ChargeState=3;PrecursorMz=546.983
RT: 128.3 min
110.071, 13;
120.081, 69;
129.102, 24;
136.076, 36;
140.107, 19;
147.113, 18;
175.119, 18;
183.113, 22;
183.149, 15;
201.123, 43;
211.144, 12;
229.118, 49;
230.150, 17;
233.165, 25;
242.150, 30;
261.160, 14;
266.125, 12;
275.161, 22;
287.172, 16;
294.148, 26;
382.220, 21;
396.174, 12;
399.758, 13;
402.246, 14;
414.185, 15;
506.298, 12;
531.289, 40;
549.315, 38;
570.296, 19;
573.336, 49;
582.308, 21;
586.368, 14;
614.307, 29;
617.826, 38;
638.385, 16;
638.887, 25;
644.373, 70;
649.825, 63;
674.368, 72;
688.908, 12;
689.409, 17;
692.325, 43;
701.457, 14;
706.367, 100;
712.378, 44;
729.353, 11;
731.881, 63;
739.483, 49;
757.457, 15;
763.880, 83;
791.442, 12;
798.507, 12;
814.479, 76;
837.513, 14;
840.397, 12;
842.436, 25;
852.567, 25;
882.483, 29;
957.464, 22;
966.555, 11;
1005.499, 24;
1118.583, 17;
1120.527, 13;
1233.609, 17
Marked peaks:
110.071 imm. H
136.076 imm. Y
175.119 y(1)
266.125 b(2)
275.161 b(4)(2+)
402.246 y(3)
531.289 y(4)
549.315 b(4)
644.373 y(5)
712.378 b(5)
757.457 y(6)
814.479 y(7)
882.483 b(7)
Hits:
  HQVK(prop)YLGLLENLR (good)
Elemental formula: C75H123N21O20; Explained intensity: 23%; Protein match: Unconventional myosin-Ic (MYO1C, O00159); Organism: Homo sapiens; Measured neutral mass: 1637.927 Da

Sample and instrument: The study covers Escherichia coli and Homo sapiens. Sample details: strain: A549; material: cells; treatment: no fixation; dose: 1 mM labeling reagent; time: 30 min labeling; medium: Ham's F-12K with 10% FBS. The digest was prepared with trypsin. Which instrument and fragmentation? Orbitrap Eclipse and HCD.